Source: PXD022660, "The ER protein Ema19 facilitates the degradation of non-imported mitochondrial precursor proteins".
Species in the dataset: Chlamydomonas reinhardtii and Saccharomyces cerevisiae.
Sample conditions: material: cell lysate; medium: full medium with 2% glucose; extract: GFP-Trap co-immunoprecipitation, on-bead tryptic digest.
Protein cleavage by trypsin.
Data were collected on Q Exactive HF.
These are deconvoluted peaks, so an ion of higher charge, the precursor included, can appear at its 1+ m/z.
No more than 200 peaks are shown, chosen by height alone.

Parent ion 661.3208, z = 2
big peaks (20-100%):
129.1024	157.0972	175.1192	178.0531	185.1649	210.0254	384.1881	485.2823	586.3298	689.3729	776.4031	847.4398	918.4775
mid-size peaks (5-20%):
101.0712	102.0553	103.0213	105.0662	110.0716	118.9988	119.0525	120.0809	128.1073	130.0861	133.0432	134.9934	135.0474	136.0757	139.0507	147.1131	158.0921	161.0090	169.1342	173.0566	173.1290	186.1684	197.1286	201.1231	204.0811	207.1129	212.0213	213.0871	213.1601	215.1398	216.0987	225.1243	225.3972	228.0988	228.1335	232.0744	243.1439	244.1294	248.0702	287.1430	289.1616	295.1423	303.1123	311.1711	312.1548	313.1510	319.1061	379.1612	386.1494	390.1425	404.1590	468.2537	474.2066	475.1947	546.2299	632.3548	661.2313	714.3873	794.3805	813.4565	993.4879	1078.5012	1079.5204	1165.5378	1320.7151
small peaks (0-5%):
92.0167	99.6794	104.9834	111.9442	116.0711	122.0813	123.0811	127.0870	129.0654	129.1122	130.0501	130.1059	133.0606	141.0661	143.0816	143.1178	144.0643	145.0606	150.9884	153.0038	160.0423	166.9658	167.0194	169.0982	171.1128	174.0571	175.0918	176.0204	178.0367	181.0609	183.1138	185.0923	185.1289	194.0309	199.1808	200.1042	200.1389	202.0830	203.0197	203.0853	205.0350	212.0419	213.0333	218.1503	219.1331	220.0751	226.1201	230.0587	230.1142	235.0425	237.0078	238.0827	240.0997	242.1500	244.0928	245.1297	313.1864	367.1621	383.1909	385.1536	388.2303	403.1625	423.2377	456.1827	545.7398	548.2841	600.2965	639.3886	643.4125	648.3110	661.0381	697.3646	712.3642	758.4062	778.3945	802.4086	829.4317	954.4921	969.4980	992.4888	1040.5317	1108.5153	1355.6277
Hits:
* QM[Oxidation]QAAIQSC[Carbamidomethyl]LR (probable)
Modified residues: oxidation on M2 and carbamidomethylation on C9
Elemental formula: C52H92N18O18S2
Precursor mass error: -0.6 ppm
Cleavages seen: 4 of 10
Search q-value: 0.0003
Protein match: Uncharacterized protein (CHLRE_01g034700v5, A0A2K3E707)
Species: Chlamydomonas reinhardtii
Neutral mass: 1320.627 Da
Order not fixed by the main ion series: Q1-Q3, I6-L10
Peak labels: y6 = 776.4031, y7 = 847.4398, y8 = 918.4775, y1 = 175.1192, b4 = 475.1947, imm. C(cam) = 133.0432, a1 = 101.0712, b5 = 546.2299, b3 = 404.1590, b3-H2O = 386.1494, y1-NH3 = 158.0921, y7-H2O = 829.4317, internal AIQ = 313.1864, imm. R = 129.1122